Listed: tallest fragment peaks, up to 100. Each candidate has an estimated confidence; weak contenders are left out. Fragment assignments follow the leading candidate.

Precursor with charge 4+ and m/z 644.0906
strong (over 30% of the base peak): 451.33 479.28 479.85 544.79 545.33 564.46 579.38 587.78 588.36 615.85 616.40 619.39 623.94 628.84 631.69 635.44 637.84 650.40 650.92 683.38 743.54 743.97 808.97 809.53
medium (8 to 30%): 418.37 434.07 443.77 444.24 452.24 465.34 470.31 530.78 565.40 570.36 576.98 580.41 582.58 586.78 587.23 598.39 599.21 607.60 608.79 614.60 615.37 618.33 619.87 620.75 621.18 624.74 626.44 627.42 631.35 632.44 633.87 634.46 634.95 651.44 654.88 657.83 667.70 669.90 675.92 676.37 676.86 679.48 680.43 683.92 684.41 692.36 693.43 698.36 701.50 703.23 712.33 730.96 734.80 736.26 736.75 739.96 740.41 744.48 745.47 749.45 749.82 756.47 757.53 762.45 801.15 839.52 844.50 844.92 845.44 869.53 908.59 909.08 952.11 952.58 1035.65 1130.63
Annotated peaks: y1 (451.33), y1 13C (452.24), b8++ (479.28), b9++ (544.79), b3 (570.36), y2 (588.36), b10++ (637.84), y9++ (650.40), y3-H2O (683.38), y3 (701.50), b5-H2O (740.41), y10++ (743.54), y11++ (808.97), y12++ (844.50), y14++ (908.59), y15++ (952.11)
Proposed peptide: (tmtpro)-AGHTSGAAMWPGTDVEIHK(tmtpro), probability 99%
Chemical formula: C101[13C]14H179N27[15N]4O33S; Matched intensity: 28%; Cleavages seen: 10 of 18; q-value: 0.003; Source protein: Ectonucleotide pyrophosphatase/phosphodiesterase family member 5 (ENPP5, G7MPH5); Protein's organism: Macaca mulatta; Neutral mass: 2572.333 Da; Order not fixed by the main ion series: A1-H3, G6-A7, P11-E16

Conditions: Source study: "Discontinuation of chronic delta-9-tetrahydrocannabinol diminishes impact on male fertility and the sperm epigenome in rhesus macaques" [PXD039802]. This one is from Macaca mulatta. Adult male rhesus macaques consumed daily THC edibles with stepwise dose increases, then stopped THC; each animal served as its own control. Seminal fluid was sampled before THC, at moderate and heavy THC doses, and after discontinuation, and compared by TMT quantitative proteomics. The sample: run type: fraction series; material: seminal fluid; mixed conditions: pre-THC, moderate THC, heavy THC and post-discontinuation samples plus pooled reference. Enzyme used for proteolysis: trypsin. Spectra were acquired on Orbitrap Fusion. MS2 resolution: low (0.5 m/z tolerance).